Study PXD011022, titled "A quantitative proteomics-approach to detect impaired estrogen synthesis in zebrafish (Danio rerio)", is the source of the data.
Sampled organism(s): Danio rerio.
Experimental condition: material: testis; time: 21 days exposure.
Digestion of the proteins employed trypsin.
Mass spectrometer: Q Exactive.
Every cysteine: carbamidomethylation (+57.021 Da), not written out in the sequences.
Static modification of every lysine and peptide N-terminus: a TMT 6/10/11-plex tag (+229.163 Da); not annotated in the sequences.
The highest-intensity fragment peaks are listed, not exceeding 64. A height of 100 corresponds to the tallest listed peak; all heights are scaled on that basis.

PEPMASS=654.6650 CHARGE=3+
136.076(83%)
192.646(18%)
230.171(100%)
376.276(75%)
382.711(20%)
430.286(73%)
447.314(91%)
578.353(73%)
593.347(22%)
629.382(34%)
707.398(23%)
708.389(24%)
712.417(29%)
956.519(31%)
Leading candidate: TVYGGGCSEMLMAK (very likely, 90%)
Modified residues: only the fixed ones
Calculated monoisotopic mass: 1960.9826 Da
Precursor mass error: -4.8 ppm
Intensity explained: 78%
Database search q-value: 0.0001
Protein: T-complex protein 1 subunit beta (cct2, Q6PBW6)
Organism: Danio rerio
Measured neutral mass: 1960.973 Da
Order taken from the database: T1-V2, G6-L11
Labelled peaks: imm(Y) at 136.076; whole tag at 230.171; y1 at 376.276; b2 at 430.286; y2 at 447.314; y3 at 578.353; b3 at 593.347; b5 at 707.398